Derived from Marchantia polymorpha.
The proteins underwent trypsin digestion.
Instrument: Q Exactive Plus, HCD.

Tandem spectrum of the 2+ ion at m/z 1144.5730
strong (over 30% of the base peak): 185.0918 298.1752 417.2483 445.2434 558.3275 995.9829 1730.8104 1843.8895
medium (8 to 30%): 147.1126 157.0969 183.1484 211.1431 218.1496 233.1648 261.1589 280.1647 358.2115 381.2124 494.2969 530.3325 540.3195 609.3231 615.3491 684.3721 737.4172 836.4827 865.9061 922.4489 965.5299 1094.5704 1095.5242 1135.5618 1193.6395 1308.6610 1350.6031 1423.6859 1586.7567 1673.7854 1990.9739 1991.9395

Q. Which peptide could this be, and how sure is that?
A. SPIFLGSYDDVEEVKDLYAK - confident

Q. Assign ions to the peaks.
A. y1 147.11; a2 157.10; internal-PI-CO 183.15; b2 185.09; internal-PI 211.14; y2 218.15; internal-IF-CO 233.16; internal-IF 261.16; b3-H2O 280.16; b3 298.18; internal-PIF 358.21; y3 381.21; a4 417.25; b4 445.24; y4 494.30; a5 530.33; b5-H2O 540.32; b5 558.33; y5 609.32; b6 615.35; b7-H2O 684.37; y6 737.42; y7 836.48; y15(2+) 865.91; y16(2+) 922.45; y8 965.53; y17(2+) 995.98; y9 1094.57; parent-H2O(2+) 1135.56; y10 1193.64; y11 1308.66; y12 1423.69; y13 1586.76; y14 1673.79; y15 1730.81; y16 1843.89; y17 1990.97

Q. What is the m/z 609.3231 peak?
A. The ion at m/z 609.3231 is y5, corresponding to the last 5 residues (DLYAK), charge 1+.

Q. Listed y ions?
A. y1, y2, y3, y4, y5, y6, y7, y8, y9, y10, y11, y12, y13, y14, y15, y16 and y17.

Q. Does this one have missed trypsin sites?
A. Yes, 1; the enzyme did not cut after K15.